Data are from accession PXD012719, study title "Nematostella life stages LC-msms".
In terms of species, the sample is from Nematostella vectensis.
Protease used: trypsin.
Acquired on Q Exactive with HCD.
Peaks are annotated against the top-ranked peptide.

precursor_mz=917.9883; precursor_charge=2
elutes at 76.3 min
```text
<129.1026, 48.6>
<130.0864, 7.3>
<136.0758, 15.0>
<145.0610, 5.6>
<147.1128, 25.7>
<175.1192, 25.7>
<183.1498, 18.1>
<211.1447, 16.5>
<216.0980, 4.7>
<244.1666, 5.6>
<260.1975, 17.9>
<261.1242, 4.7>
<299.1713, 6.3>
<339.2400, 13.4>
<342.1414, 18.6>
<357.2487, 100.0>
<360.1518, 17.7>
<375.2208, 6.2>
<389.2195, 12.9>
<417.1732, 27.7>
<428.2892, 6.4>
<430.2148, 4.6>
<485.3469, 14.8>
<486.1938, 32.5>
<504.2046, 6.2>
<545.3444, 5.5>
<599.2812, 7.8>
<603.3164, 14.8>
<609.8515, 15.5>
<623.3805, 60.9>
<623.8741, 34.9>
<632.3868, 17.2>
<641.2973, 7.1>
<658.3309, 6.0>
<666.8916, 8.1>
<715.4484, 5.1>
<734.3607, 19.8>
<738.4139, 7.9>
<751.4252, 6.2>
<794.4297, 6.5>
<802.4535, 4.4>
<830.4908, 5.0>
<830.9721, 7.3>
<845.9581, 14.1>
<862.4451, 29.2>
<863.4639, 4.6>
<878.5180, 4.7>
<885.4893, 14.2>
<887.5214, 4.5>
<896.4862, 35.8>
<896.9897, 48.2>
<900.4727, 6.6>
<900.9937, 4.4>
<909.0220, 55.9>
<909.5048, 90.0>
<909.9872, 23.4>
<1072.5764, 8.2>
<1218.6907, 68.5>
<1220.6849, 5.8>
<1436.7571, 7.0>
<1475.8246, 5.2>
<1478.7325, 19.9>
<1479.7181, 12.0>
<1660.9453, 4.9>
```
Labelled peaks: y1 +K = 147.1128, y2 +L = 260.1975, y3 +P = 357.2487, y4 +K = 485.3469, y6 +VM = 715.4484, y7 +D = 830.4908, y10 +PYK = 1218.6907, y10²⁺ = 609.8515, y13 +GSL = 1475.8246, y13²⁺ = 738.4139, y14²⁺ +Q = 802.4535, y15²⁺ +S = 845.9581, b1 +(carb)-T = 145.0610, b3 +SQ = 360.1518, b4 +G = 417.1732, b5 +S = 504.2046, b13 = 1478.7325, y1-H2O = 129.1026, y1-NH3 = 130.0864, y3-H2O = 339.2400, b3-H2O = 342.1414, b5-H2O = 486.1938, b6-H2O = 599.2812, internal PYK = 389.2195, internal PYKDV = 603.3164, immonium Y = 136.0758
Best candidate: (carb)-TSQGSLPYKDVMKPLK
Match confidence: 85%
Other candidates: something unlisted, probability 15%
PTMs: carbamylation on the N-terminus
Chemical formula: C81H135N21O25S
Monoisotopic mass: 1833.9659 Da
Precursor error: -2.1 ppm
Intensity explained: 46%